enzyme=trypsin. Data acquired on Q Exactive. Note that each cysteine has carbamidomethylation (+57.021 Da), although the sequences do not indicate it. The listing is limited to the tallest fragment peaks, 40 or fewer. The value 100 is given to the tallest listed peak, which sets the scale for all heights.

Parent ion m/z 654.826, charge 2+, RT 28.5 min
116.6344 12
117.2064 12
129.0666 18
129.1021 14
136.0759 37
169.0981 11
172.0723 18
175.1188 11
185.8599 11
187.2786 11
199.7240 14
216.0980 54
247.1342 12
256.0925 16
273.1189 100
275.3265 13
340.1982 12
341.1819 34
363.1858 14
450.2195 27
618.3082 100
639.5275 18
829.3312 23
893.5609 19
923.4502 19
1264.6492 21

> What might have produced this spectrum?
TNGIYAAPASSEK
Confidence in the match: confident, 99%

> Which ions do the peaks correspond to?
y3 = 363.1858 | y4 = 450.2195 | y6 = 618.3082 | y9 = 923.4502 | b2 = 216.0980 | b3 = 273.1189 | y1-H2O = 129.1021 | b3-NH3 = 256.0925 | internal-AP = 169.0981 | internal-NG = 172.0723 | imm(Y) = 136.0759